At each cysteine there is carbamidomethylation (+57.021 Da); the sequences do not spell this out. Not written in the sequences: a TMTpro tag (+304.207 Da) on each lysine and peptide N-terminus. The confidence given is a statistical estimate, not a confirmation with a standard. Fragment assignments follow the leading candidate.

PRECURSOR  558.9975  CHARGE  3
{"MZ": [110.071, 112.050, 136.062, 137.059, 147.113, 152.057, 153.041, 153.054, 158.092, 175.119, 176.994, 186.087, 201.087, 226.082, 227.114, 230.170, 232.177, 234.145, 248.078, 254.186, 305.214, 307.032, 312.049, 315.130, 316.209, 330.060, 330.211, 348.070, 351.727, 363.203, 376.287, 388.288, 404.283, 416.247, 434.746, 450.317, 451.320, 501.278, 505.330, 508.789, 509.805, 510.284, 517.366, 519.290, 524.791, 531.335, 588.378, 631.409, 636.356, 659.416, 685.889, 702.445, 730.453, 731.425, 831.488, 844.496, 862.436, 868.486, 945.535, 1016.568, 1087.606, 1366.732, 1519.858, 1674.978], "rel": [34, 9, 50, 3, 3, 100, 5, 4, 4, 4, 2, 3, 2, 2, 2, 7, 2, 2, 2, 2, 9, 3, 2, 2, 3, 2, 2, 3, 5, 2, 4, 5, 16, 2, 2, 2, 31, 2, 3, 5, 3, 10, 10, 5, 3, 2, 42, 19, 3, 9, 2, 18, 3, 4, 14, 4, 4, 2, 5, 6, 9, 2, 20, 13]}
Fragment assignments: 451.320 -> y(1), 588.378 -> y(2), 659.416 -> y(3), 330.211 -> y(3)²⁺, 730.453 -> y(4), 844.496 -> y(5), 636.356 -> y(9)²⁺, 404.283 -> b(1), 517.366 -> b(2), 631.409 -> b(3), 702.445 -> b(4), 831.488 -> b(5), 945.535 -> b(6), 1016.568 -> b(7), 1087.606 -> b(8), 376.287 -> a(1), 1674.978 -> p, 158.092 -> internal NA-CO, 186.087 -> internal NA, 201.087 -> internal AE, 315.130 -> internal NAE, 110.071 -> imm. H, 305.214 -> tag ion
Top candidate: VINAENAAHK, probability 99%
Molecular formula: C61[13C]14H125N17[15N]4O21 | Precursor error: -0.2 ppm | Explained intensity: 47% | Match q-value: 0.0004 | Neutral mass: 1673.971 Da | Residues the ladder does not order: none

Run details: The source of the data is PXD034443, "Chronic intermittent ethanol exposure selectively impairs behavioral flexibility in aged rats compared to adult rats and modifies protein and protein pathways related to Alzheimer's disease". Sample organism: Rattus norvegicus. Protease used: trypsin. Instrument: Q Exactive HF.